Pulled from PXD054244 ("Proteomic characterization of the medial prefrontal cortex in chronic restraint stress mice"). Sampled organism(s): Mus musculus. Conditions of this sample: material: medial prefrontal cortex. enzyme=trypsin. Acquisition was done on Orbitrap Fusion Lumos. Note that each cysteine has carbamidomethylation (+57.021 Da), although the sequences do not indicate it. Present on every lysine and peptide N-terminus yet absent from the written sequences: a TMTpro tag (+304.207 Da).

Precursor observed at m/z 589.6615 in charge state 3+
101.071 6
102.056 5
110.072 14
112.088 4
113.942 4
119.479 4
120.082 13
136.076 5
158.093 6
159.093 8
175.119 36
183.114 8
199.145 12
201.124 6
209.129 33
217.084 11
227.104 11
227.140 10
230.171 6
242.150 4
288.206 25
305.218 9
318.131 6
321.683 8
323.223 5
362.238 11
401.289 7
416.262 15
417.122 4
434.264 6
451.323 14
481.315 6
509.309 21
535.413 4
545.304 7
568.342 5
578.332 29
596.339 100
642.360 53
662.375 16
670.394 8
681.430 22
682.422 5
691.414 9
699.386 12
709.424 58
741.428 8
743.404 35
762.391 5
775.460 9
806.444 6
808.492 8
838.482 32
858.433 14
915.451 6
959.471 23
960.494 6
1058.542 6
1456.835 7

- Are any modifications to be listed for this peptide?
  The answer is no.

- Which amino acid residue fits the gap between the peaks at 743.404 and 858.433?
  Observed 115.029, residue mass 115.027, matched to aspartate (D).

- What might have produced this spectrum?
  1. GFSIVTDTPELQR [0.99]

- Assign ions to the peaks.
  imm(Q): 101.071
imm(E): 102.056
imm(R-NH3): 112.088
imm(F): 120.082
y1-NH3: 158.093
y1: 175.119
internal-SI-H2O: 183.114
internal-SI: 201.124
internal-TD: 217.084
internal-PE: 227.104
internal-LQ: 242.150
whole tag: 305.218
internal-TDT: 318.131
y5++: 321.683
b1: 362.238
y3: 416.262
a2: 481.315
b2: 509.309
y4: 545.304
a3: 568.342
b3-H2O: 578.332
b3: 596.339
y5: 642.360
a4: 681.430
b4-H2O: 691.414
b4: 709.424
y6: 743.404
b5: 808.492
y7: 858.433
y8: 959.471
y9: 1058.542

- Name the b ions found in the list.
  b1, b2, b3, b4 and b5.

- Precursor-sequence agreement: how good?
  The calculated value is m/z 589.6584, and the resulting error is +5.2 ppm.

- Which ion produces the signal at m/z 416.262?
  What appears at m/z 416.262 is y3, namely the last 3 residues (LQR), charge 1+.

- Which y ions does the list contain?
  y1, y3, y4, y5, y6, y7, y8 and y9.